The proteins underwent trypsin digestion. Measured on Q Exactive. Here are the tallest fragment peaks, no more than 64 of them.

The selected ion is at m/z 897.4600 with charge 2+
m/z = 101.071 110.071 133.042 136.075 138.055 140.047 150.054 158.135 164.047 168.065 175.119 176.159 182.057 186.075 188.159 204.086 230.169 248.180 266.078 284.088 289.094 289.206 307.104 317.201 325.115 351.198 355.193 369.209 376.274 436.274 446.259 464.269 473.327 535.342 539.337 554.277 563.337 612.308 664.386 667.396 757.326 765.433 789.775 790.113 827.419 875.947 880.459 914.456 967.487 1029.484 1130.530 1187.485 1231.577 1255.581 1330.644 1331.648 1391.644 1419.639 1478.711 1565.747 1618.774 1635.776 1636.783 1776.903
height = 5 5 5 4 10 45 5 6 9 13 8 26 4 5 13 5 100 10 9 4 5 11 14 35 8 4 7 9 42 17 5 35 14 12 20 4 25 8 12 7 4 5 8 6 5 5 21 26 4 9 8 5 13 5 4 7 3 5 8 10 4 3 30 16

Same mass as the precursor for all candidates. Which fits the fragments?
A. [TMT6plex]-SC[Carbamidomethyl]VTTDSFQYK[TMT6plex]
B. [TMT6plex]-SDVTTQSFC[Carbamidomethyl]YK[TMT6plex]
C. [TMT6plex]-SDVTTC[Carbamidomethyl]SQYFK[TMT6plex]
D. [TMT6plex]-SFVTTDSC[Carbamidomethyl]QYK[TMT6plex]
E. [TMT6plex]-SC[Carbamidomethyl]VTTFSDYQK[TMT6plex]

[TMT6plex]-SFVTTDSC[Carbamidomethyl]QYK[TMT6plex], option D. Matched ions (b and y): 5 for A, 4 for B, 2 for C, 17 for D and 3 for E.

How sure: 0.99
Assigned peaks: 101.07 is Q immonium, 133.04 is C(cam) immonium, 136.08 is Y immonium, 230.17 is cleaved tag, 289.09 is internal-C[Carbamidomethyl]Q, 289.21 is a1, 317.20 is b1, 376.27 is y1, 436.27 is a2, 446.26 is b2-H2O, 464.27 is b2, 535.34 is a3, 539.34 is y2, 563.34 is b3, 664.39 is b4, 667.40 is y3, 765.43 is b5, 827.42 is y4, 880.46 is b6, 914.46 is y5, 967.49 is b7, 1029.48 is y6, 1130.53 is y7, 1231.58 is y8, 1255.58 is b9, 1330.64 is y9